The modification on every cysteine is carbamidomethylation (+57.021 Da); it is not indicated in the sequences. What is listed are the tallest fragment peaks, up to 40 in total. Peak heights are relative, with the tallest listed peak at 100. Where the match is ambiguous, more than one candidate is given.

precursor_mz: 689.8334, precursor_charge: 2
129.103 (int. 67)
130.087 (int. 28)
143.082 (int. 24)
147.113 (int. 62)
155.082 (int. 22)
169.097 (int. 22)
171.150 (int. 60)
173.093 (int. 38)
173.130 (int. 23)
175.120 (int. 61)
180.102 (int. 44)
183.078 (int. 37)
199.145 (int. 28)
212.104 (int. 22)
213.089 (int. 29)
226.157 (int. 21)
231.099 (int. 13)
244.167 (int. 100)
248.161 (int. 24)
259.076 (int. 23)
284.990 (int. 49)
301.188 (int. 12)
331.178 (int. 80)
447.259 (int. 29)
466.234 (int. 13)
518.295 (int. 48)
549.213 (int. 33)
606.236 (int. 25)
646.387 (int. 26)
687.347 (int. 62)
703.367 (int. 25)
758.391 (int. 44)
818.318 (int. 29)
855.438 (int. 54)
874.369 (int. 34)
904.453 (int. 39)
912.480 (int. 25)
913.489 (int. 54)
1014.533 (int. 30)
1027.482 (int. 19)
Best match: VVEM(ox)SNGEEAGIK (0.90)
Calculated mass: 1377.6446 Da
Precursor mass error: +5.5 ppm
Bonds covered: 4 of 12
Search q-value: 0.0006
Order not fixed by the main ion series: E3-M4, S5-N6, G7-I12
Assignments:
129.103,y1-H2O
147.113,y1
171.150,a2
904.453,y9
199.145,b2
130.087,y1-NH3
703.367,y7

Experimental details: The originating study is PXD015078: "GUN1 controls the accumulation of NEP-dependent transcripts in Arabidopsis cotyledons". This sample is of Arabidopsis thaliana origin. The sample: strain: Col-0; genotype: wild type; material: seedlings (cotyledons); treatment: lincomycin; time: 6 days after sowing; extract: soluble protein fraction. The protease here was trypsin. Analysis was carried out on Q Exactive.